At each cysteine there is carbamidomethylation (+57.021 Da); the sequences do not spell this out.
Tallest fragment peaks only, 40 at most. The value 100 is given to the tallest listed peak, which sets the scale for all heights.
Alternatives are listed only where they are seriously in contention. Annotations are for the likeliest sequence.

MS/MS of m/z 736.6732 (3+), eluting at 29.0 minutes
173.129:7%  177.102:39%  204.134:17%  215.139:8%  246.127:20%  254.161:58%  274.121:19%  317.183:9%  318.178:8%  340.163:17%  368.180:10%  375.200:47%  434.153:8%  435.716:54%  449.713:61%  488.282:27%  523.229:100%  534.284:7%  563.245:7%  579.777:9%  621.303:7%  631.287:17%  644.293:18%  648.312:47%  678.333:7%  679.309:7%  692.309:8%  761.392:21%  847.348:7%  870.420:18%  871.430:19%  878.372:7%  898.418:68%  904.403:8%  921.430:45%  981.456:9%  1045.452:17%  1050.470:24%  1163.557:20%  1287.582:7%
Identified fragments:
- 204.134: y2
- 318.178: y3
- 375.200: y4
- 488.282: y5
- 648.312: y6
- 761.392: y7
- 921.430: y8
- 1050.470: y9
- 1163.557: y10
- 254.161: b2
- 678.333: b6
- 368.180: b7++
- 898.418: b8
- 449.713: b8++
- 1045.452: b9
- 523.229: b9++
- 579.777: b10++
- 1287.582: b11
- 644.293: b11++
- 631.287: y6-NH3
- 904.403: y8-NH3
- 981.456: b9-CH4SO
- 870.420: a8
- 246.127: internal CL-CO
- 274.121: internal CL
- 434.153: internal CLC
- 871.430: a8 M+1
Hits: {"RPHETGGYM(ox)LECLCLGNGK": "99%"}
Mods: oxidation on M9
Elemental formula: C91H146N28O30S3
Share of listed intensity explained: 80%
Backbone bonds with an ion: 13 of 18
Taxon: Mus musculus
Precursor neutral mass: 2206.998 Da
Residues the ladder does not order: R1-P2, H3-G6, G18-K19

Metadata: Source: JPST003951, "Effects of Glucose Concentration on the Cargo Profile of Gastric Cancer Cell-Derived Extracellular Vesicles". Organism: Mus musculus. Sample conditions: strain: GAN-KP gastric cancer cells; material: extracellular vesicles from conditioned medium. Proteins were digested with trypsin. Data acquired on Q Exactive.